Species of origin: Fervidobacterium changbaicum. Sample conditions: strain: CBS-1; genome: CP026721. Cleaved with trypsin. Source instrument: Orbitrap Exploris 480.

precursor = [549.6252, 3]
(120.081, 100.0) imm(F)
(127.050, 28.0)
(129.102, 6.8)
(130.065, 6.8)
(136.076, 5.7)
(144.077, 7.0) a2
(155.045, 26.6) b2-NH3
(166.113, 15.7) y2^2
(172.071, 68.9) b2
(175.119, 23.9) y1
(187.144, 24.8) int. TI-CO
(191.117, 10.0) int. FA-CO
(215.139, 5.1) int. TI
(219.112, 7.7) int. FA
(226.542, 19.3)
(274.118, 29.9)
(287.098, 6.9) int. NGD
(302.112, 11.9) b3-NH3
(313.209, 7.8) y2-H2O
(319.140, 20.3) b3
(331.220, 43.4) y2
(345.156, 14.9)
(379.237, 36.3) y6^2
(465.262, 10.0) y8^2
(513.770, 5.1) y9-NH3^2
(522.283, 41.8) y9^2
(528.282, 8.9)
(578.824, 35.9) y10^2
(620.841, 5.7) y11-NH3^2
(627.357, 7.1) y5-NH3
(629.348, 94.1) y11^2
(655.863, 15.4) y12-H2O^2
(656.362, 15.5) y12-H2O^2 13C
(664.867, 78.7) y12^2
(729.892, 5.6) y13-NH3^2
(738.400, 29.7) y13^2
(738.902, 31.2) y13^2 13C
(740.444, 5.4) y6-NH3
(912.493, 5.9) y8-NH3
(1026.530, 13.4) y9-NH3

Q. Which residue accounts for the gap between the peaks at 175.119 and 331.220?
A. The peaks are 156.101 apart, matching arginine (R) with residue mass 156.101.

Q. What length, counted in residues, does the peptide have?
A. Its length is 15 residues.

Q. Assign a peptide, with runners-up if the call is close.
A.
  GNFATINGDIVVDRR (0.99)

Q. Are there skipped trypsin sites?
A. The chain stayed uncut after R14, which makes 1.

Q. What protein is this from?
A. Probable 2,3-bisphosphoglycerate-independent phosphoglycerate mutase (apgM, A0ABX5QQ66), residues 111 to 125.